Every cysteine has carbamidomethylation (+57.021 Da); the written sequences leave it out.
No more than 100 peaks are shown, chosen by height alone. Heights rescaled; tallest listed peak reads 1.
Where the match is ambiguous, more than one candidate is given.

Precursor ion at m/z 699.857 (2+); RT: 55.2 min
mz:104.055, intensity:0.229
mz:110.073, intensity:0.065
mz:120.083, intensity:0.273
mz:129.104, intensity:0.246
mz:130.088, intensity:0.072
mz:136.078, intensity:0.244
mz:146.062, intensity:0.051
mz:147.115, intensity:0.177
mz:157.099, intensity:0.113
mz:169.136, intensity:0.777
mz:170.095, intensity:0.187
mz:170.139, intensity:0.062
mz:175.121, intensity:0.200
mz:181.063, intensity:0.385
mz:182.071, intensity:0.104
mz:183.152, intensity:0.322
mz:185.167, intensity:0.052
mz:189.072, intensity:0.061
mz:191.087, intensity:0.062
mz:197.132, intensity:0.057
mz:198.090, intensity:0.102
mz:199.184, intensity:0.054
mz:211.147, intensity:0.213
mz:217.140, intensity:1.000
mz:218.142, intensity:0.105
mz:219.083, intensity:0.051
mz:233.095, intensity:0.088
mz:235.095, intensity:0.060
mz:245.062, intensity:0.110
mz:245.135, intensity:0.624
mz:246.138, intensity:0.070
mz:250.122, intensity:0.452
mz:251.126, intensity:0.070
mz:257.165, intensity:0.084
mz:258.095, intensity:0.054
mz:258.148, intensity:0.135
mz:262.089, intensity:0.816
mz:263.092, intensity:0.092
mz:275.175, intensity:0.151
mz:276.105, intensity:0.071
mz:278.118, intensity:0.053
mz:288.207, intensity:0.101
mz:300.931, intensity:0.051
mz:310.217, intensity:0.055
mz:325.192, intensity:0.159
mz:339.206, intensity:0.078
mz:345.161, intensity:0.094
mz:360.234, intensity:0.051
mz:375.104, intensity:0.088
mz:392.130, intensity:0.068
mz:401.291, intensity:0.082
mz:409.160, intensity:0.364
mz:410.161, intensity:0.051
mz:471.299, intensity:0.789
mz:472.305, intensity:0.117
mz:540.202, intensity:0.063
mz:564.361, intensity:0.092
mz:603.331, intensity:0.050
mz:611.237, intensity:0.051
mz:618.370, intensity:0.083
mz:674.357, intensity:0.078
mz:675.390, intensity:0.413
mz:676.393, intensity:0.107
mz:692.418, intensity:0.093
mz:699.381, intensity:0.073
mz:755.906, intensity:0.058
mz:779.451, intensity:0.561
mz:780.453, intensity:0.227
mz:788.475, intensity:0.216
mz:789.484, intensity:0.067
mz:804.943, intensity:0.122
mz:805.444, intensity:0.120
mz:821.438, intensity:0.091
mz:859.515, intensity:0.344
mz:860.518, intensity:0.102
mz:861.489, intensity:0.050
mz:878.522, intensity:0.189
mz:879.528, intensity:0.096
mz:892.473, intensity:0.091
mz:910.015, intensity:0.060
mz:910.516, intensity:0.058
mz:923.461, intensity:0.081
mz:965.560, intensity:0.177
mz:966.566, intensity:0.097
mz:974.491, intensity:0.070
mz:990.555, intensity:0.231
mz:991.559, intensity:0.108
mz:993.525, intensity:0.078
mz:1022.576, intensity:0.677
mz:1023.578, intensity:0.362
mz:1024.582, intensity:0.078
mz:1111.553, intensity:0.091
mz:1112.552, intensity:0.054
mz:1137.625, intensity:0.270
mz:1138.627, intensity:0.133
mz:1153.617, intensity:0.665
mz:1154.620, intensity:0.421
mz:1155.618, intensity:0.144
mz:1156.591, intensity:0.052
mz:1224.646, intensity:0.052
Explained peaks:
147.115	y1
275.175	y2
471.299	y4
618.370	y5
675.390	y6
788.475	y7
859.515	y8
990.555	y9
1137.625	y10
262.089	b2
409.160	b3
540.202	b4
611.237	b5
129.104	y1-H2O
130.088	y1-NH3
257.165	y2-H2O
258.148	y2-NH3
198.090	b2-CH4SO
245.062	b2-NH3
345.161	b3-CH4SO
392.130	b3-NH3
325.192	PVQ internal
104.055	imm(M)
120.083	imm(F)
263.092	b2 isotope
410.161	b3 isotope
472.305	y4 isotope
676.393	y6 isotope
789.484	y7 isotope
860.518	y8 isotope
991.559	y9 isotope
1138.627	y10 isotope
Best candidate: NM[Oxidation]FMALGFPVQK [99%]
Chemical formula: C64H99N15O16S2
Intensity explained: 36%
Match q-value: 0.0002
Organism: Carnobacterium maltaromaticum
Neutral mass: 1397.699 Da
Probably mixed in: LMMGSVSQYIIR (2+, m/z 699.38): y1 175.121, b2 245.135, y2 288.207, y3 401.291, y4 564.361, y5 692.418, y6 779.451, y7 878.522, y8 965.560, y9 1022.576, y10 1153.617

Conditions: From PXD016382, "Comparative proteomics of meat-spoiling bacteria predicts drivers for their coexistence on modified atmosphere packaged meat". Experimental condition: material: bacterial cells; medium: meat simulation medium; time: exponential growth phase. For digestion, trypsin was used. Fragmentation was carried out by HCD, with Q Exactive HF-X as the instrument.